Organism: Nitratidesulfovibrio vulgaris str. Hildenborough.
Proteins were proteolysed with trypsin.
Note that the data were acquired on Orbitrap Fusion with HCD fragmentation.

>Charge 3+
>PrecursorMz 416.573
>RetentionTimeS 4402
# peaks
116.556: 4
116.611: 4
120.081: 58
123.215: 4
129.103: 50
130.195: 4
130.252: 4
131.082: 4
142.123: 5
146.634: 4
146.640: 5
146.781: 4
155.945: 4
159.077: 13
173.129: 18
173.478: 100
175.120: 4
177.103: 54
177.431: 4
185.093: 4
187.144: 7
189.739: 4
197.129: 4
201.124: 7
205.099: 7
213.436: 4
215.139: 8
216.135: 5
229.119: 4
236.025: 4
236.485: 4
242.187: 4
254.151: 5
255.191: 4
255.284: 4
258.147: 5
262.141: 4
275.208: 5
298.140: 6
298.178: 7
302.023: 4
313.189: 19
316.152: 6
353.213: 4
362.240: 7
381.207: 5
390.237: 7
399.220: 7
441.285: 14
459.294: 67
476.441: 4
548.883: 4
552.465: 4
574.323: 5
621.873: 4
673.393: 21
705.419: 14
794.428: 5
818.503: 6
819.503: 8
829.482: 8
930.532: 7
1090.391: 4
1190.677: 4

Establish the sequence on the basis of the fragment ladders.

In neutral form, the 3+ precursor at m/z 416.573 has a mass of 1246.697 Da.

y series, read from the C-terminus, starting from water plus a proton (19.018):
y2 275.208: +256.190 = a gap consistent with K + K
y3 362.240: +87.032 = S
y4 459.294: +97.054 = P
y5 574.323: +115.029 = D
y6 673.393: +99.070 = V
y 829.482: +156.089 = possibly R, or G + V
y 930.532: +101.050 = T
y 1190.677: +260.145 = possibly F + L/I
Mass difference, last y ion to MH+: 57.03 = G

Combined: G(260.145 Da)T(156.089 Da)VDPS(256.190 Da). These steps give only the mass of each gap.

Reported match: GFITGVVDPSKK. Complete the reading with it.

FI weighs 260.152, for the gap of 260.145.
GV weighs 156.090, for the gap of 156.089.
KK weighs 256.190, for the gap of 256.190.
Calculated mass 1246.692 Da; observed 1246.697 Da.

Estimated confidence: confident
Fragment assignments: 275.21 is y2; 362.24 is y3; 459.29 is y4; 574.32 is y5; 673.39 is y6; 829.48 is y8; 930.53 is y9; 1190.68 is y11; 205.10 is b2; 129.10 is y1-H2O; 441.29 is y4-H2O; 177.10 is a2; 258.15 is int TGV; 313.19 is int PSK; 120.08 is immonium F